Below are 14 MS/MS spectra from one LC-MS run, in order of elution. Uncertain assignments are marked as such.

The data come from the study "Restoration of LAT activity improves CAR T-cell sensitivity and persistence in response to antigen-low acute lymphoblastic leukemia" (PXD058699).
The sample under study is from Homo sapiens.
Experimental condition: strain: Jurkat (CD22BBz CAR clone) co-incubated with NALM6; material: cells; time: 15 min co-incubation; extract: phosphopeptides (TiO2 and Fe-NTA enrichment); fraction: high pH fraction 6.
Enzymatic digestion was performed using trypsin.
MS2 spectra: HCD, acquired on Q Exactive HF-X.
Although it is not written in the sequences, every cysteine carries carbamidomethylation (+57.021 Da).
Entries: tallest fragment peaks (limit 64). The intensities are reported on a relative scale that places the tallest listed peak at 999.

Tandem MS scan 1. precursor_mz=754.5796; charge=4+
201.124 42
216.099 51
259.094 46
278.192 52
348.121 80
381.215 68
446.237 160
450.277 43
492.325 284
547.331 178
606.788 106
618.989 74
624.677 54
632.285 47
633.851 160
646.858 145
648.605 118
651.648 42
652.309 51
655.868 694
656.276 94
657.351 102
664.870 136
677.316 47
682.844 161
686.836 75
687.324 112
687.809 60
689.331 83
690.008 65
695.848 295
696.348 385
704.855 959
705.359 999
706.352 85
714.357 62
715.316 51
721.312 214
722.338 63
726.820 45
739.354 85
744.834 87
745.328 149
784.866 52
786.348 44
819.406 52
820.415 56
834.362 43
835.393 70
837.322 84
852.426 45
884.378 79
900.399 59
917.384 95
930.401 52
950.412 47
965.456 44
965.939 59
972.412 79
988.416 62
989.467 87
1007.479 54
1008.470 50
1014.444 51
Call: LSQNSM[Oxidation]HSSPASSNYQQTTISHS[Phospho]PSSR
Confidence: 80%
Close rivals: LSQNSM[Oxidation]HSSPASSNYQQTTIS[Phospho]HSPSSR (5%)
Peak assignments under the best match: 446.237 y4 | 837.322 y7 | 950.412 y8 | 786.348 y13 2+ | 930.401 y16 2+ | 1014.444 y18 2+ | 201.124 b2 | 988.416 b9 | 739.354 y7-H3PO4 | 852.426 y8-H3PO4 | 834.362 y14-H2O 2+ | 965.456 y18-H3PO4 2+

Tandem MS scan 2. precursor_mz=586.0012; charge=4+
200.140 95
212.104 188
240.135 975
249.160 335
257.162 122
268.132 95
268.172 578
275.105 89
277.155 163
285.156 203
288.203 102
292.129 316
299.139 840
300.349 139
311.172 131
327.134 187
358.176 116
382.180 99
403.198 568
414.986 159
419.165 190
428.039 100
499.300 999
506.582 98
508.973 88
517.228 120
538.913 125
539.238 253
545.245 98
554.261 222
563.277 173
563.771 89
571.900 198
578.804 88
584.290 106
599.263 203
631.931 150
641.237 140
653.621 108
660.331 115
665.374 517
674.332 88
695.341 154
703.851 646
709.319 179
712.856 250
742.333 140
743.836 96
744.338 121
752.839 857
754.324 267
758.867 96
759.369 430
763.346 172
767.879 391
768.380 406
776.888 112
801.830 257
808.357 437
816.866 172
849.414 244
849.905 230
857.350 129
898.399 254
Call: GNIYYQSYEHRS[Phospho]PS[Phospho]PNIR
Confidence: 95%
Precursor error: +1.3 ppm
Explained intensity: 33%
Peak assignments: 288.203 y2 | 499.300 y4 | 763.346 y6 | 382.180 y6 2+ | 801.830 y12 2+ | 631.931 y14 3+ | 285.156 b3 | 665.374 y6-H3PO4 | 563.277 y9-H3PO4 2+ | 709.319 y11-H3PO4 2+ | 752.839 y12-H3PO4 2+ | 816.866 y13-H3PO4 2+ | 857.350 y13-NH3 2+ | 898.399 y14-H3PO4 2+ | 268.132 b3-NH3 | 808.357 b7-H2O | 257.162 a3 | 554.261 int NIYY

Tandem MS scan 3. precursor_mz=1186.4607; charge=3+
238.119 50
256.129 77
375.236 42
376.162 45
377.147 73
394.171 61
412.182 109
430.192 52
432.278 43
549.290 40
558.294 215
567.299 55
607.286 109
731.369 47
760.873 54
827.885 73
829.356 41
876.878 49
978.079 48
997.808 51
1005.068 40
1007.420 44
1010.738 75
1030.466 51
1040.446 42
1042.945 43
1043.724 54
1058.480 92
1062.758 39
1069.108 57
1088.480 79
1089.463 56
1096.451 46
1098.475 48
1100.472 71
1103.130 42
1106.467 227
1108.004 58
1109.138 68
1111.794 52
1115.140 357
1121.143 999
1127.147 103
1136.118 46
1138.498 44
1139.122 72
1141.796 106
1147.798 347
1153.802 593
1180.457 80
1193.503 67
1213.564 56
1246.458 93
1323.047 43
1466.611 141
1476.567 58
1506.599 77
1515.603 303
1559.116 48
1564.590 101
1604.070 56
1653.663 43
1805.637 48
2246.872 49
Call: GPTSSPCEEEGDEGEEDRTS[Phospho]DLRDEASS[Phospho]VTR
Confidence: 35%
Close rivals: GPTSSPCEEEGDEGEEDRT[Phospho]SDLRDEASS[Phospho]VTR (25%); GPTSSPCEEEGDEGEEDRTS[Phospho]DLRDEAS[Phospho]SVTR (15%); GPTSSPCEEEGDEGEEDRT[Phospho]SDLRDEAS[Phospho]SVTR (10%)
Peak assignments under the best match: 375.236 y3 | 829.356 y7 | 1100.472 y9 | 1213.564 y10 | 607.286 y10 2+ | 876.878 y14 2+ | 1564.590 y26 2+ | 256.129 b3 | 430.192 b5 | 1246.458 b12 | 1805.637 b17 | 731.369 y7-H3PO4 | 558.294 y10-H3PO4 2+ | 827.885 y14-H3PO4 2+ | 1042.945 y18-H3PO4 2+ | 1193.503 y21-H3PO4 2+ | 1515.603 y26-H3PO4 2+ | 1559.116 y27-H3PO4 2+ | 238.119 b3-H2O | 412.182 b5-H2O | 1153.802 prec-H3PO4 3+ | 1180.457 prec-H2O 3+

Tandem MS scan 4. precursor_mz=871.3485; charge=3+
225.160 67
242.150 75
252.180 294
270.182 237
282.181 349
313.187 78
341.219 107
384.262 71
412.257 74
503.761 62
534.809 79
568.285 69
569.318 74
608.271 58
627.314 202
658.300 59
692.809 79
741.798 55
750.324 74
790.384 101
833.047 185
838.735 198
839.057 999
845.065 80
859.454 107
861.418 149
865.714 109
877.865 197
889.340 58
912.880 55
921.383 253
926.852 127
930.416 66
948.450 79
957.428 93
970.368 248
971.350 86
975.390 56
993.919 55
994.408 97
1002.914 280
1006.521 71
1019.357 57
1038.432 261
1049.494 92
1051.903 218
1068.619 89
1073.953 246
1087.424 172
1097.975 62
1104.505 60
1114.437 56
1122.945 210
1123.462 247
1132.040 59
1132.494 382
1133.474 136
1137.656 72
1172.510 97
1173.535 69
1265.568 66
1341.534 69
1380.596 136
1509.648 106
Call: GLVAAYSGES[Phospho]DS[Phospho]EEEQERGGPER
Confidence: 85%
Precursor error: +4.7 ppm
Explained intensity: 20%
Peak assignments: 658.300 y11 2+ | 741.798 y12 2+ | 1019.357 y17 2+ | 270.182 b3 | 341.219 b4 | 412.257 b5 | 692.809 y12-H3PO4 2+ | 750.324 y13-H3PO4 2+ | 926.852 y16-H3PO4 2+ | 970.368 y17-H3PO4 2+ | 1051.903 y18-H3PO4 2+ | 1087.424 y19-H3PO4 2+ | 1122.945 y20-H3PO4 2+ | 384.262 a5

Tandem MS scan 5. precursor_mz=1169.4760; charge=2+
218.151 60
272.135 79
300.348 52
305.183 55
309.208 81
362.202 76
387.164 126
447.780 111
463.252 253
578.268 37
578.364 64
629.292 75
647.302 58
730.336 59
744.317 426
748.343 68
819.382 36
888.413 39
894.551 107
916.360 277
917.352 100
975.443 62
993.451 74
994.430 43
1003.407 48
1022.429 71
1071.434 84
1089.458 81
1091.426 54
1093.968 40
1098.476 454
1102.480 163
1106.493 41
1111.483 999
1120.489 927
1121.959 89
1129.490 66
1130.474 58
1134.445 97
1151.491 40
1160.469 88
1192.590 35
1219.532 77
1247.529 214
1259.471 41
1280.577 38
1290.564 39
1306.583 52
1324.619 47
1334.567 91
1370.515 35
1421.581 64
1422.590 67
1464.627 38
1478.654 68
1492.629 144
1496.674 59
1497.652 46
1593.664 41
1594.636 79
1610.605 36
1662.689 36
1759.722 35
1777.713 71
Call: RDDIEDGDSMISSATS[Phospho]DTGSAK
Confidence: 98%
Precursor error: +2.5 ppm
Explained intensity: 55%
Peak assignments: 218.151 y2 | 305.183 y3 | 362.202 y4 | 463.252 y5 | 917.352 y9 | 1091.426 y11 | 1422.590 y14 | 1594.636 y16 | 272.135 b2 | 387.164 b3 | 629.292 b5 | 744.317 b6 | 916.360 b8 | 1003.407 b9 | 1134.445 b10 | 1247.529 b11 | 1334.567 b12 | 1421.581 b13 | 1492.629 b14 | 1593.664 b15 | 647.302 y7-H3PO4 | 748.343 y8-H3PO4 | 819.382 y9-H3PO4 | 993.451 y11-H3PO4 | 1324.619 y14-H3PO4 | 1496.674 y16-H3PO4 | 1662.689 b16-H3PO4 | 1777.713 b17-H3PO4 | 1219.532 a11 | 1464.627 a14 | 1120.489 prec-H3PO4 2+ | 1160.469 prec-H2O 2+

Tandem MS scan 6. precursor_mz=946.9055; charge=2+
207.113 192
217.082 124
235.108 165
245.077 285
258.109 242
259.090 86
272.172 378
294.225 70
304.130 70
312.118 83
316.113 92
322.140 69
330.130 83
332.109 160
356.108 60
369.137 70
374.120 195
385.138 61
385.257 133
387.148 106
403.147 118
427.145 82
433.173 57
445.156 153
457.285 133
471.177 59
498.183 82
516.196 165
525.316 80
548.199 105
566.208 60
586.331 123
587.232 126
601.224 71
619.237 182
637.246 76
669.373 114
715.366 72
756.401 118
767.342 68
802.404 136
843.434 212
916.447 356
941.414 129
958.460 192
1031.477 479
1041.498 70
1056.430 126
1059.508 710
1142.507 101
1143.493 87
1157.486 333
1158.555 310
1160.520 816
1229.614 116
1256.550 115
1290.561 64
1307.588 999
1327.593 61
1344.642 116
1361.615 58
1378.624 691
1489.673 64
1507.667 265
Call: SFSEDAVTDSSGSGT[Phospho]LPR
Confidence: 75%
Close rivals: SFSEDAVTDSSGS[Phospho]GTLPR (25%)
Peak assignments under the best match: 272.172 y2 | 385.257 y3 | 767.342 y7 | 941.414 y9 | 1056.430 y10 | 1157.486 y11 | 1256.550 y12 | 1327.593 y13 | 235.108 b2 | 322.140 b3 | 566.208 b5 | 637.246 b6 | 525.316 y5-H3PO4 | 669.373 y7-H3PO4 | 756.401 y8-H3PO4 | 843.434 y9-H3PO4 | 958.460 y10-H3PO4 | 1059.508 y11-H3PO4 | 1229.614 y13-H3PO4 | 1344.642 y14-H3PO4 | 304.130 b3-H2O | 433.173 b4-H2O | 548.199 b5-H2O | 619.237 b6-H2O | 207.113 a2 | 316.113 int EDA | 332.109 int SED | 403.147 int SEDA

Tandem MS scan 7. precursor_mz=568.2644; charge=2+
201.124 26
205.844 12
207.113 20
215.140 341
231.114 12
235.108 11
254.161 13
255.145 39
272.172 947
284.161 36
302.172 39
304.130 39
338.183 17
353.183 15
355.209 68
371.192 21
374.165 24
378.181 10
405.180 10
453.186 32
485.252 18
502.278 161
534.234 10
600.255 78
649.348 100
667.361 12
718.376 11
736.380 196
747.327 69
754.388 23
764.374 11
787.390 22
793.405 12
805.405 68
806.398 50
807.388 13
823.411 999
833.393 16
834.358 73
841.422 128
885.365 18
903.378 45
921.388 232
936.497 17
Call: TLSSFFT[Phospho]PR
Confidence: 99%
Precursor error: +2.8 ppm
Explained intensity: 87%
Peak assignments: 272.172 y2 | 453.186 y3 | 600.255 y4 | 747.327 y5 | 374.165 y5 2+ | 834.358 y6 | 921.388 y7 | 215.140 b2 | 302.172 b3 | 254.161 y2-H2O | 255.145 y2-NH3 | 355.209 y3-H3PO4 | 502.278 y4-H3PO4 | 649.348 y5-H3PO4 | 736.380 y6-H3PO4 | 823.411 y7-H3PO4 | 903.378 y7-H2O | 936.497 y8-H3PO4 | 284.161 b3-H2O | 371.192 b4-H2O | 201.124 int LS | 207.113 int SF-CO | 235.108 int SF

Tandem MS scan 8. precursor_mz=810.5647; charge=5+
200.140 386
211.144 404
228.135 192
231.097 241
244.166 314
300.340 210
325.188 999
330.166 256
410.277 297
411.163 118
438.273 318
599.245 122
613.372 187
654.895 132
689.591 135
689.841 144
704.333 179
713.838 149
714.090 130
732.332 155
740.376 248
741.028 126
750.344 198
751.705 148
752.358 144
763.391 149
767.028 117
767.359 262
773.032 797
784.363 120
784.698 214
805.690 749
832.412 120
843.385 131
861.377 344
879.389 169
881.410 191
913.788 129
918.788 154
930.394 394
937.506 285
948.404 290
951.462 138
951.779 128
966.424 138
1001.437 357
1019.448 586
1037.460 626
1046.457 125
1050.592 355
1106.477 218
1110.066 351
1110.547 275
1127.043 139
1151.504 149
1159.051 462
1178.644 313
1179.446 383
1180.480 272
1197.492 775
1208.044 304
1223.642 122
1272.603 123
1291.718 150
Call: EGPTDHLESACPLNLPLQNNHTAADM[Oxidation]YLS[Phospho]PVRS[Phospho]PK
Confidence: 90%
Precursor error: -0.6 ppm
Explained intensity: 48%
Peak assignments: 244.166 y2 | 411.163 y3 | 763.391 y6 | 930.394 y7 | 1208.044 y20 2+ | 805.690 y20 3+ | 843.385 y21 3+ | 881.410 y22 3+ | 951.462 y24 3+ | 750.344 b7 | 879.389 b8 | 966.424 b9 | 1037.460 b10 | 1197.492 b11 | 599.245 b11 2+ | 832.412 y7-H3PO4 | 1159.051 y20-H3PO4 2+ | 1272.603 y22-H3PO4 2+ | 732.332 b7-H2O | 861.377 b8-H2O | 948.404 b9-H2O | 1019.448 b10-H2O | 325.188 int PLN | 330.166 int LES | 438.273 int PLNL

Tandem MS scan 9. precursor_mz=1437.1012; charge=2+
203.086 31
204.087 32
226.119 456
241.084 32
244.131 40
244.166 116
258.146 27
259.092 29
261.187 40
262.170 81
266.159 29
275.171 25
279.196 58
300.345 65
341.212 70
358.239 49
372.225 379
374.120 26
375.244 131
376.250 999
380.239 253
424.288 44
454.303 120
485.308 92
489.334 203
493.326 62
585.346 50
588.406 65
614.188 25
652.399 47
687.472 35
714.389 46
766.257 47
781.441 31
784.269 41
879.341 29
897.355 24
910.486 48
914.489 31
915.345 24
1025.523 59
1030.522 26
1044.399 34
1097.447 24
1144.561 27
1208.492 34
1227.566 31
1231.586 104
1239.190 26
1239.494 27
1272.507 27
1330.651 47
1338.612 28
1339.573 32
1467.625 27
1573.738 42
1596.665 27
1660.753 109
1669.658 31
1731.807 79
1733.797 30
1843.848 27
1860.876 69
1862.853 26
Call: EEEEDS[Phospho]TIEASDQVSDDTVEMPLPK
Confidence: 70%
Close rivals: EEEEDST[Phospho]IEASDQVSDDTVEMPLPK (25%)
Peak assignments under the best match: 244.166 y2 | 454.303 y4 | 585.346 y5 | 714.389 y6 | 914.489 y8 | 1144.561 y10 | 1231.586 y11 | 1330.651 y12 | 1573.738 y14 | 1660.753 y15 | 1731.807 y16 | 1860.876 y17 | 259.092 b2 | 1843.848 y17-NH3 | 241.084 b2-H2O | 614.188 b5-H2O | 915.345 b8-H3PO4 | 1044.399 b9-H3PO4 | 374.120 int EED

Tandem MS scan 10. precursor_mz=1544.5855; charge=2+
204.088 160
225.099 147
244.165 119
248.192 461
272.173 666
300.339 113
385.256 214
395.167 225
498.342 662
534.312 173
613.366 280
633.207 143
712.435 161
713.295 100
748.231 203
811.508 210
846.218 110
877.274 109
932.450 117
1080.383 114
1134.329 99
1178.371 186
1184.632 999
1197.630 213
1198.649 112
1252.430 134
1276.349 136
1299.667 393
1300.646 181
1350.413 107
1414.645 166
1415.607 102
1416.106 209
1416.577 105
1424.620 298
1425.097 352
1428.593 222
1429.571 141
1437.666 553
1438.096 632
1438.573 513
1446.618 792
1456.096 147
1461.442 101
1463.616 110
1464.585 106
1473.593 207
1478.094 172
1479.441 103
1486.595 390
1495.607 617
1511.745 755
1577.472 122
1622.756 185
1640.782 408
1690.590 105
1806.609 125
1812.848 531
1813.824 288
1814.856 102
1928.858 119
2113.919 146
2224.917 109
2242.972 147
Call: HSTS[Phospho]GT[Phospho]DEGEDGDEPDDGSNDVVDLLPR
Confidence: 45%
Close rivals: HST[Phospho]SGT[Phospho]DEGEDGDEPDDGSNDVVDLLPR (20%); HST[Phospho]S[Phospho]GTDEGEDGDEPDDGSNDVVDLLPR (20%); HS[Phospho]TSGT[Phospho]DEGEDGDEPDDGSNDVVDLLPR (5%)
Peak assignments under the best match: 272.173 y2 | 385.256 y3 | 498.342 y4 | 613.366 y5 | 712.435 y6 | 811.508 y7 | 1184.632 y11 | 1299.667 y12 | 1511.745 y14 | 1640.782 y15 | 1812.848 y17 | 2113.919 y20 | 2242.972 y21 | 225.099 b2 | 846.218 b7 | 1276.349 b11 | 1622.756 y15-H2O | 395.167 b4-H3PO4 | 633.207 b6-H3PO4 | 748.231 b7-H3PO4 | 877.274 b8-H3PO4 | 1178.371 b11-H3PO4 | 1350.413 b13-H3PO4 | 1479.441 b14-H3PO4 | 1495.607 prec-H3PO4 2+

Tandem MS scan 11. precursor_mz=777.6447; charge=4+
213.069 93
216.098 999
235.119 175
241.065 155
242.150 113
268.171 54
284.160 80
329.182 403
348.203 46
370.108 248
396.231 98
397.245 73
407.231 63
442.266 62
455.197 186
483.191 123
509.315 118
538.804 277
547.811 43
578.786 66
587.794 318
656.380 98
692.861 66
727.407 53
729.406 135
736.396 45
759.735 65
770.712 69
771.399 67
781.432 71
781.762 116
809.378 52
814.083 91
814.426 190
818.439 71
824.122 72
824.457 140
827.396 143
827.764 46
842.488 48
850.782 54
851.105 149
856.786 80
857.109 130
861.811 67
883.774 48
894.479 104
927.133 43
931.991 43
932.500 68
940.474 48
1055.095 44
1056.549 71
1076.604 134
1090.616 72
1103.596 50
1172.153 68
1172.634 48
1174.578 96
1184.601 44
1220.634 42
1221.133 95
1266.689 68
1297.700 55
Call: TNILQYASTRPPTLS[Phospho]PIPHIPRS[Phospho]PYK
Confidence: 55%
Close rivals: TNILQYAS[Phospho]TRPPTLSPIPHIPRS[Phospho]PYK (15%); TNILQYAST[Phospho]RPPTLSPIPHIPRS[Phospho]PYK (5%); TNILQYASTRPPT[Phospho]LSPIPHIPRS[Phospho]PYK (5%)
Peak assignments under the best match: 407.231 y3 | 940.474 y7 | 1174.578 y9 | 587.794 y9 2+ | 692.861 y11 2+ | 927.133 y23 3+ | 216.098 b2 | 329.182 b3 | 442.266 b4 | 729.406 y6-H3PO4 | 809.378 y6-H2O | 842.488 y7-H3PO4 | 1076.604 y9-H3PO4 | 538.804 y9-H3PO4 2+ | 578.786 y9-H2O 2+ | 1220.634 y21-H3PO4 2+ | 235.119 int PH | 242.150 int LQ | 348.203 int IPH | 1221.133 y21-H3PO4 2+ 13C

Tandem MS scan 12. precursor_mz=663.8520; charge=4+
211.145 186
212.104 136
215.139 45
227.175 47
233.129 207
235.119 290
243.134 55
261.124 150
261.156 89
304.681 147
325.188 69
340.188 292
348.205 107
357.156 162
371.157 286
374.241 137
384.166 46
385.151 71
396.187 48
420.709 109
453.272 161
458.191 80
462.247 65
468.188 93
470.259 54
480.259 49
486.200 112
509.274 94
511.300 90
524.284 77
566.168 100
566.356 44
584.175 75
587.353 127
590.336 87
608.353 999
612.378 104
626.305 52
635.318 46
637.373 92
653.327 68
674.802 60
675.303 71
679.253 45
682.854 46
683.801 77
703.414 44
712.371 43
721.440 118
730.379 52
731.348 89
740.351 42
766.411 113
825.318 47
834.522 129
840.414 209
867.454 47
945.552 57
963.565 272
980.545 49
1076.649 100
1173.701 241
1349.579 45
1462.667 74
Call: QGS[Phospho]FTIEKPSPNIPIELIPHINK
Confidence: 45%
Close rivals: QGSFT[Phospho]IEKPSPNIPIELIPHINK (30%); QGSFTIEKPS[Phospho]PNIPIELIPHINK (15%)
Peak assignments under the best match: 261.156 y2 | 374.241 y3 | 511.300 y4 | 608.353 y5 | 304.681 y5 2+ | 721.440 y6 | 834.522 y7 | 963.565 y8 | 1076.649 y9 | 1173.701 y10 | 587.353 y10 2+ | 683.801 b12 2+ | 740.351 b13 2+ | 945.552 y8-H2O | 584.175 b5-NH3 | 825.318 b7-H2O | 1349.579 b12-NH3 | 674.802 b12-H2O 2+ | 1462.667 b13-NH3 | 731.348 b13-H2O 2+ | 211.145 int IP | 212.104 int PN | 215.139 int TI | 227.175 int LI | 235.119 int PH | 243.134 int IE | 325.188 int PNI | 340.188 int PIE | 348.205 int IPH | 396.187 int PSPN | 453.272 int IPIE | 462.247 int PHIN | 509.274 int PSPNI | 566.356 int PIELI | 675.303 b12-H2O 2+ 13C

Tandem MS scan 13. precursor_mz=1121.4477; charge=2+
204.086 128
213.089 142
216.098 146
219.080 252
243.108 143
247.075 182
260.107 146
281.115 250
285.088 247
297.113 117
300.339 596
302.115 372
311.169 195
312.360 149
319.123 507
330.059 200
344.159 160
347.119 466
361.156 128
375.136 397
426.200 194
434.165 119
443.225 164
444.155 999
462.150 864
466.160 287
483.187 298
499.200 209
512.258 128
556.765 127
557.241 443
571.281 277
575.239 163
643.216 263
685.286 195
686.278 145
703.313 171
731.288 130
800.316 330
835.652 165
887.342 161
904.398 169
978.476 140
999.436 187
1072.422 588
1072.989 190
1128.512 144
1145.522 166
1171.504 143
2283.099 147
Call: DMQSIQNSLQSSS[Phospho]LCWDY
Confidence: 35%
Close rivals: DMQSIQNSLQSS[Phospho]SLCWDY (35%); DMQSIQNSLQS[Phospho]SSLCWDY (25%)
Peak assignments under the best match: 297.113 y2 | 483.187 y3 | 643.216 y4 | 247.075 b2 | 375.136 b3 | 575.239 b5 | 703.313 b6 | 904.398 b8 | 1145.522 b10 | 444.155 b4-H2O | 557.241 b5-H2O | 685.286 b6-H2O | 686.278 b6-NH3 | 800.316 b7-NH3 | 887.342 b8-NH3 | 1128.512 b10-NH3 | 219.080 a2 | 443.225 int SIQN

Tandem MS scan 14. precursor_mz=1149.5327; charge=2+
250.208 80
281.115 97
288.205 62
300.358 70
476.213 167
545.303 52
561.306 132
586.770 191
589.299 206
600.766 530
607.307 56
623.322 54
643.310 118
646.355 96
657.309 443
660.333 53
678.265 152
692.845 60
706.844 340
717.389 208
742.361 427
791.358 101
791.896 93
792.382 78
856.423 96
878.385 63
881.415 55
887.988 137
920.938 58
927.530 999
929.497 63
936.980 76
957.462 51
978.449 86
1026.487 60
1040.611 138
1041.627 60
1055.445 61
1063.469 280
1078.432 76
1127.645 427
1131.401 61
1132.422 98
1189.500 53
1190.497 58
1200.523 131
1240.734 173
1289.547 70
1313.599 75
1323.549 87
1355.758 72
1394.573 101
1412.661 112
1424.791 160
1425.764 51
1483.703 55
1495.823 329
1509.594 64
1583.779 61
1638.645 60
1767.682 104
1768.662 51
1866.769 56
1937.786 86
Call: EPTPS[Phospho]IAS[Phospho]DISLPIATQELR
Confidence: 65%
Close rivals: EPT[Phospho]PSIAS[Phospho]DISLPIATQELR (25%)
Peak assignments under the best match: 288.205 y2 | 545.303 y4 | 646.355 y5 | 717.389 y6 | 927.530 y8 | 1040.611 y9 | 1127.645 y10 | 1240.734 y11 | 1355.758 y12 | 1424.791 y13-H3PO4 | 1495.823 y14-H3PO4 | 936.980 y17-H3PO4 2+ | 607.307 b6-H3PO4 | 1483.703 b14-H3PO4